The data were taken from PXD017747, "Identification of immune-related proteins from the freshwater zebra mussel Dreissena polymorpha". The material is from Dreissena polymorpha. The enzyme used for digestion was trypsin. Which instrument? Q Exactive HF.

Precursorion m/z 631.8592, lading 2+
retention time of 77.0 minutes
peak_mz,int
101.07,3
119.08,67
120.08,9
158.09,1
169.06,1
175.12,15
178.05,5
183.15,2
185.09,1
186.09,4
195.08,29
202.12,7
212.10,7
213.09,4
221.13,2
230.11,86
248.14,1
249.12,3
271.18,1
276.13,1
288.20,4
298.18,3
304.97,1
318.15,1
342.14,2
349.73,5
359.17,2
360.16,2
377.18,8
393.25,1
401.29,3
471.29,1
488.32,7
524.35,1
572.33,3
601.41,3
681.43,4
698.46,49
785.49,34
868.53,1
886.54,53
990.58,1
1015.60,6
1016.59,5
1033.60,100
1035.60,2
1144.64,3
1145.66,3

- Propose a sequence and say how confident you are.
  1. TQFTSPLSLIR: high, 99%

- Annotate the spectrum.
  - immonium Q, 101.07
- immonium F, 120.08
- y1-NH3, 158.09
- y1, 175.12
- int. SP, 185.09
- a2, 202.12
- b2-H2O, 212.10
- b2-NH3, 213.09
- int. FT-CO, 221.13
- b2, 230.11
- int. QF-CO, 248.14
- int. FT, 249.12
- y2-NH3, 271.18
- int. QF, 276.13
- y2, 288.20
- int. SPL, 298.18
- y6^2, 349.73
- b3-H2O, 359.17
- b3-NH3, 360.16
- b3, 377.18
- y7^2, 393.25
- y3, 401.29
- y4-NH3, 471.29
- y4, 488.32
- y10-H2O^2, 572.33
- y5, 601.41
- y6-NH3, 681.43
- y6, 698.46
- y7, 785.49
- y8-H2O, 868.53
- y8, 886.54
- y9-H2O, 1015.60
- y9, 1033.60
- y10-NH3, 1144.64

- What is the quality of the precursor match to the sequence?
  Taking 631.8588 as the calculated m/z, the error equals +0.6 ppm.

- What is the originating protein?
  Vitellogenin domain-containing protein (DPMN_192633, A0A9D4BFA6), residues 220 to 230.